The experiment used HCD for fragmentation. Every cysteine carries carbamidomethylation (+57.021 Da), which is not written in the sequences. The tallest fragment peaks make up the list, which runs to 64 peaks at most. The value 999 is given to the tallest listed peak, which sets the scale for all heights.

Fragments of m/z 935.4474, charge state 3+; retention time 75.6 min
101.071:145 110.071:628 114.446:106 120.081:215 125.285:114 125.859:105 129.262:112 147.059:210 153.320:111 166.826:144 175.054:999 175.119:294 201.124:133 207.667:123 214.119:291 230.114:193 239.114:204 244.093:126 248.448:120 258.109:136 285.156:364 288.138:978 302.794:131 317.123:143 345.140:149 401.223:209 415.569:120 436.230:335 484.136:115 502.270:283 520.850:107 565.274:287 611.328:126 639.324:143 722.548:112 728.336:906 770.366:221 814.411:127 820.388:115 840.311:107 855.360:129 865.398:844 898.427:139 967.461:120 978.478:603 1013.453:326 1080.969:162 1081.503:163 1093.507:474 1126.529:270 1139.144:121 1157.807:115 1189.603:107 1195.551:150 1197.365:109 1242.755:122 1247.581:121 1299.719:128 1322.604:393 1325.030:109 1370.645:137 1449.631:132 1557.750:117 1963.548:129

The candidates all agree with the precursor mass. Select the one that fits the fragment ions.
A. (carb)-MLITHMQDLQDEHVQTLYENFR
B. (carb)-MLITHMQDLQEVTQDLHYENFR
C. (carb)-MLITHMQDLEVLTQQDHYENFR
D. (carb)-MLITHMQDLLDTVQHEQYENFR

Answer: B
How many b and y ions match? 13 for A, 17 for B, 14 for C and 13 for D.

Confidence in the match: very strong, 99%
Matched peaks:
* 175.12 = y(1)
* 436.23 = y(3)
* 565.27 = y(4)
* 728.34 = y(5)
* 865.40 = y(6)
* 978.48 = y(7)
* 1093.51 = y(8)
* 1322.60 = y(10)
* 175.05 = b(1)
* 288.14 = b(2)
* 401.22 = b(3)
* 502.27 = b(4)
* 639.32 = b(5)
* 770.37 = b(6)
* 898.43 = b(7)
* 1013.45 = b(8)
* 1126.53 = b(9)
* 147.06 = a(1)
* 201.12 = int. VT
* 230.11 = int. TQ
* 239.11 = int. TH
* 244.09 = int. QD
* 258.11 = int. QE
* 345.14 = int. TQD
* 101.07 = Imm-Q
* 110.07 = Imm-H
* 120.08 = Imm-F